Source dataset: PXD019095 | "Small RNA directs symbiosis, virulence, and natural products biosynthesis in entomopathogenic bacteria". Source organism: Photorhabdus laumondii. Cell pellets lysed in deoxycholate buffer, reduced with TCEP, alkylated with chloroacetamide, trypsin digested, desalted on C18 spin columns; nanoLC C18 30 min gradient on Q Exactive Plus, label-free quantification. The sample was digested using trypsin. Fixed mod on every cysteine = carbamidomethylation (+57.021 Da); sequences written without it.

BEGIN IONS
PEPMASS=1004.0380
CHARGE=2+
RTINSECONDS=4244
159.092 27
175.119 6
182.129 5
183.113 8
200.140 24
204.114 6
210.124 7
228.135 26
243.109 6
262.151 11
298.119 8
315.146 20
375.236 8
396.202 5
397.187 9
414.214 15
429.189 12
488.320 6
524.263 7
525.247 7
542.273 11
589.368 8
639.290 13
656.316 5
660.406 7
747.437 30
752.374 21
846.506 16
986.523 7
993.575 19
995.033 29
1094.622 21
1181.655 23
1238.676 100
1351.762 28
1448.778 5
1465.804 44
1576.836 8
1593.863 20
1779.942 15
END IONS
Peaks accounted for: 159.092 (imm(W)), 175.119 (y1), 200.140 (a2), 210.124 (b2-H2O), 228.135 (b2), 243.109 (int. QN), 262.151 (y2), 315.146 (int. WQ), 375.236 (y3), 396.202 (b3-H2O), 397.187 (b3-NH3), 414.214 (b3), 429.189 (int. WQN), 488.320 (y4), 524.263 (b4-H2O), 525.247 (b4-NH3), 542.273 (b4), 589.368 (y5), 639.290 (b5-NH3), 656.316 (b5), 660.406 (y6), 747.437 (y7), 752.374 (b6-NH3), 846.506 (y8), 993.575 (y9), 995.033 (precursor-H2O 2+), 1094.622 (y10), 1181.655 (y11), 1238.676 (y12), 1351.762 (y13), 1448.778 (y14-NH3), 1465.804 (y14), 1576.836 (y15-NH3), 1593.863 (y15), 1779.942 (y16)
Candidates:
#1 QVWQNLGSTFVSATLLSR 0.99
PTMs: none | Calculated monoisotopic mass: 2006.0585 Da | Precursor error: +1.5 ppm | Bond coverage: 16 of 17 | Source protein: Virulence plasmid A protein (GPY51_13260, A0A6L9JSS2) | Organism: Photorhabdus laumondii | Observed mass: 2006.061 Da | Order taken from the database: Q1-V2